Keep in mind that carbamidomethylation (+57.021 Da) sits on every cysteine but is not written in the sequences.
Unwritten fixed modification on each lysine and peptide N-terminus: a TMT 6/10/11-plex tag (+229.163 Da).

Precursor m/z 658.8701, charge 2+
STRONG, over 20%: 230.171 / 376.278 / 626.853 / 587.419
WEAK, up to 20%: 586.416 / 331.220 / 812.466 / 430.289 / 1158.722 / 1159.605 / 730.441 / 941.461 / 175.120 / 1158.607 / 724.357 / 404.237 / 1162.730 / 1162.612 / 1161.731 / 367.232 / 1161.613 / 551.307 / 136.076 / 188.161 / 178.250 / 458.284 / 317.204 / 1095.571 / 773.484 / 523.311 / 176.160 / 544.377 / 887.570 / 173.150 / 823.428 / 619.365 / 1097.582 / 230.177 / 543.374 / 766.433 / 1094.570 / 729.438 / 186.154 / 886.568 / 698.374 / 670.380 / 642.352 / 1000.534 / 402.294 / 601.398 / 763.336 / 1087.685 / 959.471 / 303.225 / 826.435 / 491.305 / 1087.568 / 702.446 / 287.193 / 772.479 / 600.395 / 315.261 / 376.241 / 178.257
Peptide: SSFFQDK (prob. 99%)
Elemental formula: C55[13C]8H95N11[15N]2O17
Calculated mass: 1315.7178 Da
Error: +6.0 ppm
Protein's organism: Desulfitobacterium hafniense
Neutral mass: 1315.726 Da
Stretches of unproven order: none
Assignments:
cleaved tag 230.171
y1+ 376.278
b6+ 941.461
b2+ 404.237
b3+ 551.307
b1+ 317.204
a3+ 523.311
y3+ 619.365
y4+ 766.433
b4+ 698.374
a4+ 670.380
y6+ 1000.534
b5+ 826.435
y2+ 491.305
a2+ 376.241
Probably co-isolated: TVIGEPIK [z=2] - b2+ 430.289, b3+ 543.374, y3+ 586.416, b4+ 600.395, b5+ 729.438, y5+ 772.479

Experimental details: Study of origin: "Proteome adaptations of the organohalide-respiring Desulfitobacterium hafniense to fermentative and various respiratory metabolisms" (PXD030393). Organism(s): Desulfitobacterium hafniense DCB-2. Digestion enzyme: trypsin. The spectra come from Orbitrap Fusion Lumos, and fragmentation was by HCD.